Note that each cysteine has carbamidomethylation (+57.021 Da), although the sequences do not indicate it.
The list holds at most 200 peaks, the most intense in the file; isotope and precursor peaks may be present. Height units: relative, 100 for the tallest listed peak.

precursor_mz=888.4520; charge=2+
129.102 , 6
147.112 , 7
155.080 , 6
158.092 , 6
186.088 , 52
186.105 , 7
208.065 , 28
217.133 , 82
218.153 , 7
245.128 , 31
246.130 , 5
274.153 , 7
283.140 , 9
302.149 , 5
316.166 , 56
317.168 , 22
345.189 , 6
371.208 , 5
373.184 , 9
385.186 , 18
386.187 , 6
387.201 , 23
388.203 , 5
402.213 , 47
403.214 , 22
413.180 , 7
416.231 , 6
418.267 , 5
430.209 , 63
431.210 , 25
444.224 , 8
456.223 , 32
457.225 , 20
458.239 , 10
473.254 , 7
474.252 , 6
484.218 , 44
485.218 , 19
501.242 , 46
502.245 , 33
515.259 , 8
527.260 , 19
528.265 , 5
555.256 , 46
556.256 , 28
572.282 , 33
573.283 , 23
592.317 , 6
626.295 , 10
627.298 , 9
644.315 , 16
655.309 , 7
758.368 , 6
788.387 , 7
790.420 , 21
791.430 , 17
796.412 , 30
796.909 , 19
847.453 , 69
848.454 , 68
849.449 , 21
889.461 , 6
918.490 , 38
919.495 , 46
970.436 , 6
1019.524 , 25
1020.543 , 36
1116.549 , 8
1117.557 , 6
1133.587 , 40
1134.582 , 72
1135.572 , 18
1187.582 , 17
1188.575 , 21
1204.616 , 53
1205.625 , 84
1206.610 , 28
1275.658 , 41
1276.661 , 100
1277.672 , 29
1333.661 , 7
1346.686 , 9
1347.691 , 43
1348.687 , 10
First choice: MGVVNAWEDPAFAAAVK (good, 90%)
PTMs: none | Mass error: +10.2 ppm | Intensity explained: 21% | Cleavages seen: 5 of 16 | Source protein: Isochorismatase hydrolase (RAM_29065, A0A9R0P136)
Peak identities: 129.102 is y1-H2O, 147.112 is y1, 387.201 is b4, 388.203 is b4 isotope, 473.254 is a5, 484.218 is b5-NH3, 485.218 is b5-NH3 isotope, 501.242 is b5, 555.256 is b6-NH3, 556.256 is b6-NH3 isotope, 572.282 is b6, 573.283 is b6 isotope, 758.368 is b7, 1187.582 is y11-NH3, 1188.575 is y11-NH3 isotope, 1204.616 is y11, 1275.658 is y12

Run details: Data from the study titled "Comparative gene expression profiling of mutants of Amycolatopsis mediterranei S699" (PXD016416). The specimen is from Amycolatopsis mediterranei S699. Cells lysed in SDS/DTT buffer with heat-freeze cycles and bead beating, acetone/TCA precipitation, trypsin digestion (in-solution or in-gel), nanoLC C18 reversed-phase with data-dependent MS/MS on an Orbitrap. Cleavage enzyme: trypsin. The mass spectrometer was Q Exactive.